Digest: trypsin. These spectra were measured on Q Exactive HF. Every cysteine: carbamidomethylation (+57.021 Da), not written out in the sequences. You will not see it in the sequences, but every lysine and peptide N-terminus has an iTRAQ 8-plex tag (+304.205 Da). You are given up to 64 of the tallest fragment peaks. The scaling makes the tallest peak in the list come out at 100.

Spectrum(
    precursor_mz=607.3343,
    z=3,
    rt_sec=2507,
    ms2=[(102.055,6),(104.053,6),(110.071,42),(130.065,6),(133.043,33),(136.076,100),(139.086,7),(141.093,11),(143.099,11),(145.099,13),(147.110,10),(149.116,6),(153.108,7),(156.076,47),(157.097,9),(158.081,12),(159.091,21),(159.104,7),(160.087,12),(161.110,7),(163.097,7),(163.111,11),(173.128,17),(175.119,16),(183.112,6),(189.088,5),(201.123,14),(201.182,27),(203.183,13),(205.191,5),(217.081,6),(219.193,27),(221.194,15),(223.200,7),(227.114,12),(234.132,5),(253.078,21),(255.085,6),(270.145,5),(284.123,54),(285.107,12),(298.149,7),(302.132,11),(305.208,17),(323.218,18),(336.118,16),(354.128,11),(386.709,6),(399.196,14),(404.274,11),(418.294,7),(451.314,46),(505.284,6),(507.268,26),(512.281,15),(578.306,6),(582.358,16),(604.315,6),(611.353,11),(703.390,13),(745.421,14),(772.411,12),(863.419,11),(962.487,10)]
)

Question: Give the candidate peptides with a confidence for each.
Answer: SDPVCVIYMK - 99%

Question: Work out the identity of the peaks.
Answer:
y1 451.31
y2 582.36
y3 745.42
b2 507.27
b3 604.32
b4 703.39
b5 863.42
b6 962.49
imm M 104.05
imm C(cam) 133.04
imm Y 136.08

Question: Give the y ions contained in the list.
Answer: y1, y2 and y3.

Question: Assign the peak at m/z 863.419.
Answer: At m/z 863.419: b5, corresponding to the first 5 residues (SDPVC), charge 1+.

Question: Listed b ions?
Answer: b2, b3, b4, b5 and b6.

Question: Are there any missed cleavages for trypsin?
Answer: None present.